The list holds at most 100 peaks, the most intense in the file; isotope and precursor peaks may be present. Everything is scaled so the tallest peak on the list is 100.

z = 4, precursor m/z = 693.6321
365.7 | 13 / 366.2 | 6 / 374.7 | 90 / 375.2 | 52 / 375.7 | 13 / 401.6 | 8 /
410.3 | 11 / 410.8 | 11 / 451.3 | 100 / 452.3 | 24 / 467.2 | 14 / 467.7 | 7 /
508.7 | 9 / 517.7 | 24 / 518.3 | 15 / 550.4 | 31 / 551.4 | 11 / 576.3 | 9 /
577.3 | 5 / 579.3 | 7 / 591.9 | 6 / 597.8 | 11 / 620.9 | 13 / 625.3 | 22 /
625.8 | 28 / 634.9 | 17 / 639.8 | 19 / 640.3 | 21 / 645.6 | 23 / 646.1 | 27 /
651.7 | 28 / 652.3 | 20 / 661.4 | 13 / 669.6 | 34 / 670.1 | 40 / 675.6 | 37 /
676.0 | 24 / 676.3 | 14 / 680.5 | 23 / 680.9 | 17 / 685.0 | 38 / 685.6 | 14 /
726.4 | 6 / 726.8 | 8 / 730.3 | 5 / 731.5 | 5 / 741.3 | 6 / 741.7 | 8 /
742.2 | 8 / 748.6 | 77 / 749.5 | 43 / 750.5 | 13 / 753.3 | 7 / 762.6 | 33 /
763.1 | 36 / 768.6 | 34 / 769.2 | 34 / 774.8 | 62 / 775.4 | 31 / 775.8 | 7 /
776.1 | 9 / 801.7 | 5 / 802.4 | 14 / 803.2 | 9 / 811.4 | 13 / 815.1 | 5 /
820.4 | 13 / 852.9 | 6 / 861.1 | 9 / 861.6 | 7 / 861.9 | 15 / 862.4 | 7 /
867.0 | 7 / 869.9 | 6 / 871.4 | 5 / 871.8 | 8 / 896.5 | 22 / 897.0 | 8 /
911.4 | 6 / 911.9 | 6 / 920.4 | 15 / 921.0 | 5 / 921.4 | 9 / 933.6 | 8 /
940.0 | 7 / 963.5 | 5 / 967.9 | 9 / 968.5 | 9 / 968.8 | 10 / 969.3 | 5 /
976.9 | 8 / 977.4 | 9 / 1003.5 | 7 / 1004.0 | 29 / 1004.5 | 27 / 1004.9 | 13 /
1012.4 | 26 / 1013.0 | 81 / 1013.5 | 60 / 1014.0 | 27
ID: [TMTpro]-SQGGSVLTNTAQTATSSGAPTVK[TMTpro]
Reliability: secure, 99%
Formula: C104[13C]14H201N29[15N]4O42
Calculated monoisotopic mass: 2770.4958 Da
Precursor error: +1.3 ppm
Intensity explained: 28%
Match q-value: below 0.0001
From protein: Putative DNA-binding protein (KY5_4075c, A0A291QCA2)
Residues: 103-125
Species: Streptomyces formicae
Observed mass: 2770.499 Da
Peak annotations:
| m/z | ion |
|---|---|
| 374.7 | y4++ |
| 451.3 | y1 |
| 452.3 | y1 M+1 |
| 550.4 | y2 |
| 551.4 | y2 M+1 |
| 726.4 | y12++ |
| 748.6 | y4 |
| 749.5 | y4 M+1 |
| 775.4 | b13++ |
| 820.4 | b6 |
| 933.6 | b7 |
| 963.5 | y7 |
| 976.9 | b18++ or y17++ |
| 1013.0 | b19++ |

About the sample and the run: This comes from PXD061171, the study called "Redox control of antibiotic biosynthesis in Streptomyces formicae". The origin of the sample is Streptomyces formicae. Sample conditions: material: whole-cell biomass; medium: SFM agar; time: 5 days growth. Proteolysis: trypsin. Setup: Orbitrap Eclipse, CID. MS2 resolution: low (0.5 m/z tolerance).